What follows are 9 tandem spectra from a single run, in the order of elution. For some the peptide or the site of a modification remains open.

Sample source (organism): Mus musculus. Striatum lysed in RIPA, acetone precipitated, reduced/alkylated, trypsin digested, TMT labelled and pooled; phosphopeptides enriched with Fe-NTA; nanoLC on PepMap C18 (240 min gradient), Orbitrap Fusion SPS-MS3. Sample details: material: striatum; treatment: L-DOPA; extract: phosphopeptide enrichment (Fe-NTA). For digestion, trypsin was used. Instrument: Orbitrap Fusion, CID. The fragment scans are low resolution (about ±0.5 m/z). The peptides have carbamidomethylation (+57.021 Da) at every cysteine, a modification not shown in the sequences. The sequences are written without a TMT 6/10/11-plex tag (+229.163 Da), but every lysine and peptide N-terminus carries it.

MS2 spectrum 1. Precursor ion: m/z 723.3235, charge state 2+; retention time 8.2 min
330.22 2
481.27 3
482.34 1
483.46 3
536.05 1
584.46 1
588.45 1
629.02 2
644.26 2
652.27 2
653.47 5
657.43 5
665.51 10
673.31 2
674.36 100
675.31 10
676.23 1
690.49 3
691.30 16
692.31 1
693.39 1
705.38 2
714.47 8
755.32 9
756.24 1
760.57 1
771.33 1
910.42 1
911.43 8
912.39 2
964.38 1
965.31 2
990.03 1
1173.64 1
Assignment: GTSTDS(ph)PCRR
Confidence: high, 85%
Also possible: another sequence or form [very low, 15%]
Modifications: phosphorylation on S6 | Source protein: C-Jun-amino-terminal kinase-interacting protein 1 (Mapk8ip1, Q9WVI9) | Location: 226-235 | Protein's organism: Mus musculus | Measured neutral mass: 1444.632 Da
Explained peaks: 755.32: y5; 691.30: b5; 657.43: y5-H3PO4; 1173.64: b9-H3PO4; 674.36: p-H3PO4++; 714.47: p-H2O++; 692.31: b5 13C; 756.24: y5 13C

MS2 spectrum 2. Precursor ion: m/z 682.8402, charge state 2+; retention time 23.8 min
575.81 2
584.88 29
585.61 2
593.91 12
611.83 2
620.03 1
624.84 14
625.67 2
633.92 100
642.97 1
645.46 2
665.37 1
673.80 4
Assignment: S(ph)RS(ph)PATK
Confidence: low, 55%
Also possible: another sequence or form [low, 45%]
Measured neutral mass: 1363.666 Da
Explained peaks: 633.92: p-H3PO4++; 673.80: p-H2O++

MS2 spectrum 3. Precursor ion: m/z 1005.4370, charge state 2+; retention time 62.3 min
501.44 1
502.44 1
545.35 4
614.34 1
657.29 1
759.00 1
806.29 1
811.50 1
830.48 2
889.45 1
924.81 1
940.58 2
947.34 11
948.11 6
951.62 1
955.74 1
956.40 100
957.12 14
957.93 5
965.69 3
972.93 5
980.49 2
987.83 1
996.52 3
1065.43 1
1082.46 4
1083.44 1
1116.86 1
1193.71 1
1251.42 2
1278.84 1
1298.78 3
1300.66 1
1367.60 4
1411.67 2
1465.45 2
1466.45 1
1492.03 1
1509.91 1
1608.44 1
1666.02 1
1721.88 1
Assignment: AEDS(ph)SEGHEEEVLGGR
Confidence: moderate, 80%
Also possible: AEDSS(ph)EGHEEEVLGGR [very low, 20%]
Source protein: Receptor-type tyrosine-protein phosphatase-like N (Ptprn, Q60673) | Location: 304-319 | Protein's organism: Mus musculus | Measured neutral mass: 2008.859 Da
Explained peaks, assuming the first: 1082.46: y10; 1298.78: y12; 1465.45: y13; 545.35: b3; 1367.60: y13-H3PO4; 614.34: b4-H3PO4; 830.48: b6-H3PO4; 1411.67: b11-H3PO4; 956.40: p-H3PO4++; 996.52: p-H2O++; 1083.44: y10 13C; 1466.45: y13 13C

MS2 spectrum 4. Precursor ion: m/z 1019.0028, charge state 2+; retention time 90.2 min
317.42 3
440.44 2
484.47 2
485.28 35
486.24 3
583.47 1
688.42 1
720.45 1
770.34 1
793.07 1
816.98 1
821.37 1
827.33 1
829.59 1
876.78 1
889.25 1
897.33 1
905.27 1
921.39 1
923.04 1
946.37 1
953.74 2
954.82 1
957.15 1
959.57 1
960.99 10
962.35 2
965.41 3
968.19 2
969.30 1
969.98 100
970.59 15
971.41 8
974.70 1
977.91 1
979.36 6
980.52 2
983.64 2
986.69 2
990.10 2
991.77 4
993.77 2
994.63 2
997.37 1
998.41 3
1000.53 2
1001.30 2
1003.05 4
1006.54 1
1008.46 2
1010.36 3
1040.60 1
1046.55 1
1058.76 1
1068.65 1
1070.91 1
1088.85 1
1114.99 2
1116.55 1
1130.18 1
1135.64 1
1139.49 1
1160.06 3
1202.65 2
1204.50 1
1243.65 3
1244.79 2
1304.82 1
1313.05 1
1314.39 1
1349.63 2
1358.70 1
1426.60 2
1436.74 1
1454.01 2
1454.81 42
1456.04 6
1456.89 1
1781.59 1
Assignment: SVS(ph)PPGYAAQTAASPAPR
Confidence: high, 85%
Also possible: S(ph)VSPPGYAAQTAASPAPR [very low, 5%]
Modifications: phosphorylation on S3 | Source protein: Adenylate cyclase type 5 (Adcy5, P84309) | Location: 6-23 | Protein's organism: Mus musculus | Measured neutral mass: 2035.991 Da
Explained peaks, assuming the first: 1454.81: y15; 317.42: b1; 1243.65: y13-NH3; 970.59: b8-H3PO4; 485.28: b3-H3PO4 or y10++; 969.98: p-H3PO4++; 1010.36: p-H2O++; 971.41: b8-H3PO4 13C; 1244.79: y13-NH3 13C

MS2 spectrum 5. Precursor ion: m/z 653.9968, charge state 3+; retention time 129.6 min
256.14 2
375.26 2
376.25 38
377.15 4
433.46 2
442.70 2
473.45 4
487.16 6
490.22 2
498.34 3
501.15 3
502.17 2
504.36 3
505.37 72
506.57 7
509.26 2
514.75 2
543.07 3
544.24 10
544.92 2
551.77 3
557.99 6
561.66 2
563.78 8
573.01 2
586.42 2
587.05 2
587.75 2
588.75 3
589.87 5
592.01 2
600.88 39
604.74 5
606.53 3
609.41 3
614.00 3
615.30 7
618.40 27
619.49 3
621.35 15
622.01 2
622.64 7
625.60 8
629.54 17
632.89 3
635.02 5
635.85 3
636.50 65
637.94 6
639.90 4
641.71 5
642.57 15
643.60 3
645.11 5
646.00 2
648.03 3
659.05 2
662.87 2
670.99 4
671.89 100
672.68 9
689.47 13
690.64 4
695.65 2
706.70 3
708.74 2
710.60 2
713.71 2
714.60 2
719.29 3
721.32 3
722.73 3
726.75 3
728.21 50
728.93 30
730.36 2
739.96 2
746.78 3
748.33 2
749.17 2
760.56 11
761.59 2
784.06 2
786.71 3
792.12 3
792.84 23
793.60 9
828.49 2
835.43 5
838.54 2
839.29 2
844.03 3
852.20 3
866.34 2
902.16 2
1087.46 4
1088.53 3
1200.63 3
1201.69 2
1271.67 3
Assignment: DTTS(ph)PM(ox)ELAALEK
Confidence: moderate, 70%
Also possible: DTT(ph)SPM(ox)ELAALEK [very low, 20%]; DT(ph)TSPM(ox)ELAALEK [very low, 10%]
Source protein: Phosphofurin acidic cluster sorting protein 1 (Pacs1, Q8K212) | Location: 425-437 | Protein's organism: Mus musculus | Measured neutral mass: 1958.969 Da
Explained peaks, assuming the first: 376.25: y1; 505.37: y2; 618.40: y3; 689.47: y4; 760.56: y5; 1087.46: b7; 544.24: b7++; 1200.63: b8; 600.88: b8++; 1271.67: b9; 636.50: b9++; 671.89: b10++; 728.21: b11++; 792.84: b12++; 551.77: b8-H3PO4++; 621.35: p-H3PO4+++; 377.15: y1 13C; 619.49: y3 13C; 690.64: y4 13C; 761.59: y5 13C; 1088.53: b7 13C; 1201.69: b8 13C

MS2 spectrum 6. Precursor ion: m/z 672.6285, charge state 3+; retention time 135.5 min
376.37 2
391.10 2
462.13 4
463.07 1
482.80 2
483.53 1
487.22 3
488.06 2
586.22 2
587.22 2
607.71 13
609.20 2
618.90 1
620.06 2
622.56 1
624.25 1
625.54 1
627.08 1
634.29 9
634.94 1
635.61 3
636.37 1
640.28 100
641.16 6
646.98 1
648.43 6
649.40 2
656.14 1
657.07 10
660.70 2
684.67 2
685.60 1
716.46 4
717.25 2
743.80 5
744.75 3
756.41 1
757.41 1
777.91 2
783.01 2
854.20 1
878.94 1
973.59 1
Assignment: STS(ph)PPPS(ph)PEVWAESR
Confidence: moderate, 65%
Also possible: S(ph)TSPPPS(ph)PEVWAESR [very low, 10%]; ST(ph)SPPPS(ph)PEVWAESR [very low, 10%]; another sequence or form [very low, 15%]
Source protein: Dematin (Dmtn, Q9WV69) | Location: 90-104 | Protein's organism: Mus musculus | Measured neutral mass: 2014.864 Da
Explained peaks, assuming the first: 391.10: y3; 462.13: y4; 648.43: y5; 716.46: y12++; 777.91: b11++; 640.28: p-H3PO4+++; 463.07: y4 13C; 649.40: y5 13C

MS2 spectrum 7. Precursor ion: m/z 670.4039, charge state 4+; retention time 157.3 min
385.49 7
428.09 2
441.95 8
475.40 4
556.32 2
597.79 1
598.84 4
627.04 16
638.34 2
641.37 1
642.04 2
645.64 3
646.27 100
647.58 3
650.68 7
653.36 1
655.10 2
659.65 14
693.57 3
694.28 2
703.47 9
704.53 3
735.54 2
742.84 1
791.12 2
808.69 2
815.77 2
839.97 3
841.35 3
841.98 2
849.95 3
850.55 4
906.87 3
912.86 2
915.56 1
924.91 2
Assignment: KLS(ph)LPTDLKPDLDVK
Confidence: high, 95%
Modifications: phosphorylation on S3 | Source protein: Syntaxin-binding protein 5 (Stxbp5, Q8K400) | Location: 758-772 | Protein's organism: Mus musculus | Measured neutral mass: 2677.586 Da
Explained peaks: 475.40: y2; 703.47: y4; 693.57: y8++; 849.95: y11++; 906.87: y12++; 647.58: b7++; 659.65: b11+++; 385.49: b3-H3PO4++; 441.95: b4-H3PO4++; 655.10: b8-H3PO4++; 627.04: b11-H3PO4+++; 646.27: p-H3PO4++++; 704.53: y4 13C

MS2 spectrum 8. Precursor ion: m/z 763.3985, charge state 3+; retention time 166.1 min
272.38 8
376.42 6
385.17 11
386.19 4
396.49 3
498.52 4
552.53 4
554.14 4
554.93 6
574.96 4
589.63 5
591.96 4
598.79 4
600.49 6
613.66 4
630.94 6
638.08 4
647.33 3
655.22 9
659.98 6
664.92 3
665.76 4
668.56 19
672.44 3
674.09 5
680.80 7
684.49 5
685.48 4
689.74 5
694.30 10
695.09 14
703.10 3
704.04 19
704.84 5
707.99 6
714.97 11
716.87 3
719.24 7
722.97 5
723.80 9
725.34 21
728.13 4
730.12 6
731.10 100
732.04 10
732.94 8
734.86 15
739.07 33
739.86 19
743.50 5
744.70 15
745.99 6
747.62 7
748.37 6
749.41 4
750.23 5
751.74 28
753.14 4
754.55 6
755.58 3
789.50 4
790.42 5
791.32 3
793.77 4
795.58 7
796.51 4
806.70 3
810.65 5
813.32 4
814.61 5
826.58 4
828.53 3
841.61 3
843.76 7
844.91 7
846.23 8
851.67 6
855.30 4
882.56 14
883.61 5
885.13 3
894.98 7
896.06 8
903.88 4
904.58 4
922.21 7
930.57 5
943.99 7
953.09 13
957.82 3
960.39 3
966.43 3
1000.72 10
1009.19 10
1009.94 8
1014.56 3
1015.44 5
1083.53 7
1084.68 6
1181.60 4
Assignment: DGTGLGLGGGS(ph)PGASTPVLLPR
Confidence: very high, 98%
Modifications: phosphorylation on S11 | Source protein: FHF complex subunit HOOK-interacting protein 1B (Fhip1b, Q3U2I3) | Location: 890-911 | Protein's organism: Mus musculus | Measured neutral mass: 2287.174 Da
Explained peaks: 385.17: y3; 694.30: y6; 795.58: y7; 882.56: y8; 723.80: y15++; 1014.56: b10; 1181.60: b11; 668.56: b13++; 704.04: b14++; 846.23: b17++; 896.06: b18++; 1009.19: b20++; 1083.53: b11-H3PO4; 655.22: b5-H2O or b14-H3PO4++; 695.09: y14++ or b14-H2O++; 731.10: p-H3PO4+++; 796.51: y7 13C; 883.61: y8 13C; 1084.68: b11-H3PO4 13C

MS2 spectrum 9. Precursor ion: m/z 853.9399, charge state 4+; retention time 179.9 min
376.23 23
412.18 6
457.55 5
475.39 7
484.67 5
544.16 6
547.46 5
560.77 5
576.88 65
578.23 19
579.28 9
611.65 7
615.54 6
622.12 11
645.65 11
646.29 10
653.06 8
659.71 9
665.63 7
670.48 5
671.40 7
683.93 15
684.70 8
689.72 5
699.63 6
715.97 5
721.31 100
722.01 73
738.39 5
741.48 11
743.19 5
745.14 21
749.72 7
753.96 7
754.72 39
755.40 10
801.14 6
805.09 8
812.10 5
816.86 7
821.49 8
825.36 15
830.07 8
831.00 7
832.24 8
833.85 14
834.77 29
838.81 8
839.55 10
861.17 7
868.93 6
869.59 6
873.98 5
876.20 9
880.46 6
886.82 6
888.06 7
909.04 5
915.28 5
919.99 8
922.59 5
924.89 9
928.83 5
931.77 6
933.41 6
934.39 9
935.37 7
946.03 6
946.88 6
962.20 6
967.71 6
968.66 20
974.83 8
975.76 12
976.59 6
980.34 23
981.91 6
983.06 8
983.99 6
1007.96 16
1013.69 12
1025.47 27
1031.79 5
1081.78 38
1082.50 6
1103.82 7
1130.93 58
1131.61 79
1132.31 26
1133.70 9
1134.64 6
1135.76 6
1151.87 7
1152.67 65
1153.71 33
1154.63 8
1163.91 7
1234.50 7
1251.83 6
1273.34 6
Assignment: VQVDGSIGRS(ph)PTDEIANLVPSVQYSDK
Confidence: moderate, 65%
Also possible: VQVDGS(ph)IGRSPTDEIANLVPSVQYSDK [very low, 25%]; VQVDGSIGRSPT(ph)DEIANLVPSVQYSDK [very low, 10%]
Source protein: Adenylate cyclase type 9 (Adcy9, P51830) | Location: 1264-1290 | Protein's organism: Mus musculus | Measured neutral mass: 3411.730 Da
Explained peaks, assuming the first: 376.23: y1; 578.23: y3; 741.48: y4; 869.59: y5; 1152.67: y8; 576.88: y8++; 1251.83: y9; 832.24: y13++; 671.40: b4; 876.20: b14++; 1025.47: b17++; 1081.78: b18++; 1130.93: b19++ or b20-H3PO4++; 579.28: y3 13C; 1153.71: y8 13C